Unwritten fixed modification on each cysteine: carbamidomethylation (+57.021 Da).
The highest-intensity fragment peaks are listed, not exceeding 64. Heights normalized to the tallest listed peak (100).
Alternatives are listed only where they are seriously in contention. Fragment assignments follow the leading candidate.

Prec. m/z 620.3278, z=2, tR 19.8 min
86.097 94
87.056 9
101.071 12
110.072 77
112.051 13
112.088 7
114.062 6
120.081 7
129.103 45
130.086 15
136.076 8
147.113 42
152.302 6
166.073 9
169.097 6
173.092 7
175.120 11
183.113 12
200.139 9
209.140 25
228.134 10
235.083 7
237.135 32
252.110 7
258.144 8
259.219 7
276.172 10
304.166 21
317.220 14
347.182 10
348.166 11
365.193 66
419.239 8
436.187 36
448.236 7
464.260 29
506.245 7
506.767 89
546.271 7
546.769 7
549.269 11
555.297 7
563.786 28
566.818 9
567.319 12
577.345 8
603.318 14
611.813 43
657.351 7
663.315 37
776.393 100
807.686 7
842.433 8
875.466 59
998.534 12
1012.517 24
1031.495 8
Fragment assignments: 147.113 -> y1 +K; 436.187 -> y3 +CE; 549.269 -> y4 +I; 663.315 -> y5 +N; 776.393 -> y6 +L; 875.466 -> y7 +V; 1012.517 -> y8 +H; 506.767 -> y8++; 563.786 -> y9++ +N; 228.134 -> b2 +LN; 365.193 -> b3 +H; 464.260 -> b4 +V; 577.345 -> b5 +L; 129.103 -> y1-H2O; 130.086 -> y1-NH3; 258.144 -> y2-H2O; 347.182 -> b3-H2O; 348.166 -> b3-NH3; 200.139 -> a2; 611.813 -> prec-NH3++; 209.140 -> int(HV-CO); 237.135 -> int(HV); 252.110 -> int(NH); 86.097 -> immonium L/I; 87.056 -> immonium N; 110.072 -> immonium H
Sequence: LNHVLNICEK [99%]
Mods: only the fixed ones; Chemical formula: C53H90N16O16S; Calculated mass: 1238.6441 Da; Taxon: Homo sapiens

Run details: The material is from Homo sapiens. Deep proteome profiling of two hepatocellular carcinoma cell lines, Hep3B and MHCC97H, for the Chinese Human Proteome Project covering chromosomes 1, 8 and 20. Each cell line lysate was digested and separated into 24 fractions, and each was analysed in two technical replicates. Experimental condition: run type: fraction series; strain: Hep3B; material: cells; health: hepatocellular carcinoma; method: Q Exactive, data-dependent LC-MS/MS; fraction: fraction 8. Fragmentation type: HCD.